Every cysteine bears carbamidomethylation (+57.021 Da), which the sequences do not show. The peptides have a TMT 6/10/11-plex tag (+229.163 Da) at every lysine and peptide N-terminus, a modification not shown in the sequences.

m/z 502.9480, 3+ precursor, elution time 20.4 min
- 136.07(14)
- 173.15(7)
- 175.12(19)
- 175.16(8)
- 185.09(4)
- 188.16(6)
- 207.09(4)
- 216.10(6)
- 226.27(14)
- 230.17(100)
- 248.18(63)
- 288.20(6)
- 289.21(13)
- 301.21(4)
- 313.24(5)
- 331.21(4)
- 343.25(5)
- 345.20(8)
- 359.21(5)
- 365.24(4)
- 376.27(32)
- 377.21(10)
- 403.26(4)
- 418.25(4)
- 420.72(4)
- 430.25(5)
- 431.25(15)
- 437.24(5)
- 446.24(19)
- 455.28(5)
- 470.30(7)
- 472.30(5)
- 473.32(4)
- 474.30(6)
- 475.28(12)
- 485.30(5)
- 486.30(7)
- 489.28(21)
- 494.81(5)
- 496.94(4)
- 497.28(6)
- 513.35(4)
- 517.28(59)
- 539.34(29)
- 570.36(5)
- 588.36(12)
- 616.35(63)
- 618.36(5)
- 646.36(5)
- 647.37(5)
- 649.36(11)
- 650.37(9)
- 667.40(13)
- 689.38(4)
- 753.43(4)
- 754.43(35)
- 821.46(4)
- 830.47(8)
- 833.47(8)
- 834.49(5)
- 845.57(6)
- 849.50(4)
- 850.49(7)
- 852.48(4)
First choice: ESAVHSQYK (confidence 99%)
Mods: only the fixed ones
Molecular formula: C61[13C]8H109N15[15N]2O20
Calculated monoisotopic mass: 1505.8244 Da
Intensity explained: 57%
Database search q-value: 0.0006
Protein: Ribonucleases P/MRP protein subunit POP1 (POP1, Q99575)
Organism: Homo sapiens
Precursor neutral mass: 1505.822 Da
Annotated peaks:
- 136.07(14) (immonium Y)
- 173.15(7) (none)
- 175.12(19) (none)
- 175.16(8) (none)
- 185.09(4) (none)
- 188.16(6) (none)
- 207.09(4) (none)
- 216.10(6) (int(SQ))
- 226.27(14) (none)
- 230.17(100) (cleaved tag)
- 248.18(63) (none)
- 288.20(6) (none)
- 289.21(13) (none)
- 301.21(4) (none)
- 313.24(5) (none)
- 331.21(4) (a(1))
- 343.25(5) (none)
- 345.20(8) (none)
- 359.21(5) (b(1))
- 365.24(4) (none)
- 376.27(32) (y(1))
- 377.21(10) (b(5)++)
- 403.26(4) (none)
- 418.25(4) (a(2))
- 420.72(4) (b(6)++)
- 430.25(5) (none)
- 431.25(15) (none)
- 437.24(5) (y(5)-H2O++)
- 446.24(19) (b(2))
- 455.28(5) (none)
- 470.30(7) (none)
- 472.30(5) (none)
- 473.32(4) (none)
- 474.30(6) (none)
- 475.28(12) (none)
- 485.30(5) (none)
- 486.30(7) (none)
- 489.28(21) (a(3))
- 494.81(5) (none)
- 496.94(4) (parent-H2O+++)
- 497.28(6) (parent-NH3+++)
- 513.35(4) (none)
- 517.28(59) (b(3))
- 539.34(29) (y(2))
- 570.36(5) (none)
- 588.36(12) (a(4))
- 616.35(63) (b(4))
- 618.36(5) (none)
- 646.36(5) (none)
- 647.37(5) (none)
- 649.36(11) (none)
- 650.37(9) (y(3)-NH3)
- 667.40(13) (y(3))
- 689.38(4) (none)
- 753.43(4) (none)
- 754.43(35) (y(4))
- 821.46(4) (none)
- 830.47(8) (none)
- 833.47(8) (none)
- 834.49(5) (none)
- 845.57(6) (none)
- 849.50(4) (none)
- 850.49(7) (none)
- 852.48(4) (none)

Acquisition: The sample was taken from Homo sapiens. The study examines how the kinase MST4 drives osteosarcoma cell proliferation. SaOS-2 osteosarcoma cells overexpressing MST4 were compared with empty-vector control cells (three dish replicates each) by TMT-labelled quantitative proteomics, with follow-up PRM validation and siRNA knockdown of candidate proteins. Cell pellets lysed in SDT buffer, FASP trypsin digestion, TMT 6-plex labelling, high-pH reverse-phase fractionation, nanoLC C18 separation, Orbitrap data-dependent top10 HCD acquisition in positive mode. Recorded for this sample: strain: SaOS-2; material: osteosarcoma cells; tmt mix: MST4 overexpression and empty vector control, three replicates each. The protease used was trypsin. The mass spectrometer used was Orbitrap Fusion, with HCD as the fragmentation method.